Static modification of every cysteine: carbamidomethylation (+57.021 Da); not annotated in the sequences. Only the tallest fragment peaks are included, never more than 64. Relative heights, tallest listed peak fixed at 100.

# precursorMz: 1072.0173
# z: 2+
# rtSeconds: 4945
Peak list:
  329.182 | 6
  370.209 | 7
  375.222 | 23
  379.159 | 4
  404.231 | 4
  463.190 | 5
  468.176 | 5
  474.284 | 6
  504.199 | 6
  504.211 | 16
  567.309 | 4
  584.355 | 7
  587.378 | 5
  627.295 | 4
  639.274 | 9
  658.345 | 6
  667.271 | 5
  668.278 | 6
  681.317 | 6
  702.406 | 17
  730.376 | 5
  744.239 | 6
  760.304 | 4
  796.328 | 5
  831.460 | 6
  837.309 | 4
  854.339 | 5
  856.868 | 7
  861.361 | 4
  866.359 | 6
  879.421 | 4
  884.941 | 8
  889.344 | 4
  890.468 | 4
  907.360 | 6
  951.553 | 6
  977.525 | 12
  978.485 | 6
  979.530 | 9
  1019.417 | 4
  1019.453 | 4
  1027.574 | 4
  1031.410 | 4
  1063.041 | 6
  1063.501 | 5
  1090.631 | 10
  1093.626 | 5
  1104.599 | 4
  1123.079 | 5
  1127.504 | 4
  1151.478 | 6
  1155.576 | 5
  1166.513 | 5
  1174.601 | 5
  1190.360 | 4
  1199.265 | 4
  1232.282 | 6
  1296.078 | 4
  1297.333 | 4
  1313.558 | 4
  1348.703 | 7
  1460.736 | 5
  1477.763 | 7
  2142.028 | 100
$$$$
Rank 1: STWEYQEELFQDIVDLK
Confidence: confident
Mods: none
Formula: C98H143N21O33
Theoretical neutral mass: 2142.0157 Da
Mass error: +2.0 ppm
Intensity explained: 28%
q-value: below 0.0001
Protein: Octanoyltransferase (lipB, A5FIL6)
Position in protein: 17-33
Protein's organism: Flavobacterium johnsoniae
Peak identities: y(3) 375.222, y(4) 474.284, y(5) 587.378, y(6) 702.406, y(8) 977.525, y(9) 1090.631, y(11) 1348.703, y(14)²⁺ 884.941, b(4) 504.211, b(5) 667.271, b(9) 1166.513, b(10) 1313.558, y(12)-NH3²⁺ 730.376, b(7)-NH3 907.360, parent-NH3²⁺ 1063.501

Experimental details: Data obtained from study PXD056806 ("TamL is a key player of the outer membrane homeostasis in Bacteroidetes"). Species sampled: Flavobacterium johnsoniae. For digestion, trypsin was used. The spectra were recorded on timsTOF Pro.